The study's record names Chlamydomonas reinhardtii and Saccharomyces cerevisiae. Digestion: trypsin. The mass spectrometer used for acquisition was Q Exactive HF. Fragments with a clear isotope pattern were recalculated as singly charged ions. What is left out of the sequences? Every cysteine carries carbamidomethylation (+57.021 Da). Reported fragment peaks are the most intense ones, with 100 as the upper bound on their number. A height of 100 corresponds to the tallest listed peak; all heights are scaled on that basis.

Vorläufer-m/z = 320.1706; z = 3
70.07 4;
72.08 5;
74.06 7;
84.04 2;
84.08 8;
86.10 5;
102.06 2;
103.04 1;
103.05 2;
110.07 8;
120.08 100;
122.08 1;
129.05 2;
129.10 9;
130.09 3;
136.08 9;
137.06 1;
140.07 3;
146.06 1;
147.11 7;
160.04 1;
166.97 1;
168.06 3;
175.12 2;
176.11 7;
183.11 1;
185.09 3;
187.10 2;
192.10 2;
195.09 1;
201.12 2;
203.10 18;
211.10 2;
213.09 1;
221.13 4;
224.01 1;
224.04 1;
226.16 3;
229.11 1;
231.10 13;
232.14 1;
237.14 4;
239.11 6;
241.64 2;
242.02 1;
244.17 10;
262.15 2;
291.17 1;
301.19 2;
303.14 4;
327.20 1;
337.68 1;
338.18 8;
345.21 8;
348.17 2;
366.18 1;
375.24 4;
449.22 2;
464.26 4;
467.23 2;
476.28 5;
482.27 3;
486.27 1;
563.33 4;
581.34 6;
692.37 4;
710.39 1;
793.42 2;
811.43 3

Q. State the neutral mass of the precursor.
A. 957.490 Da, found by subtracting 1.00728 from the m/z and multiplying the difference by 3.

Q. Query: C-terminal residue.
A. Lysine (K)

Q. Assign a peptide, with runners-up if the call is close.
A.
  FTEVHTPK [99%]

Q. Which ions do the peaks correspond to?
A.
immonium P	70.07
immonium V	72.08
y1(2+)	74.06
immonium E-H2O	84.04
immonium K-NH3	84.08
immonium E	102.06
immonium H	110.07
immonium F	120.08
y1-H2O	129.10
y1-NH3	130.09
y1	147.11
TE-CO internal	203.10
TE-H2O internal	213.09
a2	221.13
y2-H2O	226.16
TE internal	231.10
VH internal	237.14
HT internal	239.11
y4(2+)	241.64
y2	244.17
y5(2+)	291.17
y3-H2O	327.20
VHT internal	338.18
y3	345.21
EVH-H2O internal	348.17
EVH internal	366.18
y4-H2O	464.26
TEVH internal	467.23
y4	482.27
y5-H2O	563.33
y5	581.34
y6-H2O	692.37
y6	710.39
y7-H2O	793.42
y7	811.43

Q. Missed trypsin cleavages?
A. No missed cleavages.